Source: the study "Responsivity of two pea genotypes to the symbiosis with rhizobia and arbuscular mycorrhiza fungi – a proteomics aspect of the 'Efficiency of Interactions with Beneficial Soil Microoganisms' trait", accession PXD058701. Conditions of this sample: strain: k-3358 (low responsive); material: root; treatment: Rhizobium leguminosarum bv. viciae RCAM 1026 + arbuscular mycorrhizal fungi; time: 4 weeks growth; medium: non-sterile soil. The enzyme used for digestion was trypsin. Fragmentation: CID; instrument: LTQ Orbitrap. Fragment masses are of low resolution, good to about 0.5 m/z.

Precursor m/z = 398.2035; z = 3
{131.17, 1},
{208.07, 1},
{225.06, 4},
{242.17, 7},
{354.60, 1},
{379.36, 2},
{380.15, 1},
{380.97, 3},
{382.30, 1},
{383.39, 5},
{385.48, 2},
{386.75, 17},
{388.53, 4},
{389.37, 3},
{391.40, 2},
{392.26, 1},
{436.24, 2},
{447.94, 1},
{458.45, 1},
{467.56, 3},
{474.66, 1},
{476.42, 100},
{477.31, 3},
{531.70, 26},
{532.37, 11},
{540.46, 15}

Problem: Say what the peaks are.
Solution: 383.39 (y6(2+)) | 476.42 (y8(2+) +GE) | 540.46 (y9(2+) +Q) | 242.17 (b2 +LQ) | 225.06 (b2-NH3) | 531.70 (y9-NH3(2+) or y9-H2O(2+))

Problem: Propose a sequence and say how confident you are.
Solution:
1) LQGENFDKNK: 99%

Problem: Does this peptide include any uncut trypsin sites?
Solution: After K8; 1 in total.

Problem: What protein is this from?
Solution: Palmitoyltransferase akr1 (KIW84_030339, A0A9D4XPC9, Pisum sativum), residues 260 to 269.